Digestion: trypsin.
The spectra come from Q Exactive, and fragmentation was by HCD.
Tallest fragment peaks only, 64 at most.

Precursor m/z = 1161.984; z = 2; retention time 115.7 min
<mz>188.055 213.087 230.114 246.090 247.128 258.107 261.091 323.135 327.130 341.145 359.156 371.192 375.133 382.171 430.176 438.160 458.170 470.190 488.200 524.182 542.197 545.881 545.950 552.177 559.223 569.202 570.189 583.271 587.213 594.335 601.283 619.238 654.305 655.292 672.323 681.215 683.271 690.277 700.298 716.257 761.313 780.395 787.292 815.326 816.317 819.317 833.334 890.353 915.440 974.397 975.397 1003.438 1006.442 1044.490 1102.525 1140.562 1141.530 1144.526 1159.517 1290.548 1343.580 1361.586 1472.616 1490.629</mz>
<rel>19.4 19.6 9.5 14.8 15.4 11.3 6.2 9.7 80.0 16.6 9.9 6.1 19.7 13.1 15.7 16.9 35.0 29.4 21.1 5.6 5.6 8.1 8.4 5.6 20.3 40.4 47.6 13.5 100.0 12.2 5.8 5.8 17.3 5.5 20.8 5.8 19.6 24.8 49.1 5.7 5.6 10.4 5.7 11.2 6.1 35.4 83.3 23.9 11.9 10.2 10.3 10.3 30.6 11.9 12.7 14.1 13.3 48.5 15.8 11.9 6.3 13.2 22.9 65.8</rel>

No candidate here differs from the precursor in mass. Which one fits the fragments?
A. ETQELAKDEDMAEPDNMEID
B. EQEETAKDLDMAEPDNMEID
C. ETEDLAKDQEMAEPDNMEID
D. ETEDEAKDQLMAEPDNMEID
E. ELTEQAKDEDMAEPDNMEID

A - ETQELAKDEDMAEPDNMEID. Matches among the b and y ions: 13 for A, 9 for B, 7 for C, 7 for D and 11 for E.

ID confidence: 0.99
Peak labels: 247.128 y(2)+; 833.334 y(7)+; 359.156 b(3)+; 488.200 b(4)+; 601.283 b(5)+; 672.323 b(6)+; 915.440 b(8)+; 1044.490 b(9)+; 1159.517 b(10)+; 1290.548 b(11)+; 1361.586 b(12)+; 1490.629 b(13)+; 974.397 b(17)++; 815.326 y(7)-H2O+; 816.317 y(7)-NH3+; 213.087 b(2)-H2O+; 341.145 b(3)-H2O+; 470.190 b(4)-H2O+; 583.271 b(5)-H2O+; 654.305 b(6)-H2O+; 655.292 b(6)-NH3+; 1343.580 b(12)-H2O+; 1472.616 b(13)-H2O+; 327.130 internal-PDN; 371.192 internal-QEL; 375.133 internal-NME; 458.170 internal-PDNM; 587.213 internal-PDNME; 700.298 internal-PDNMEI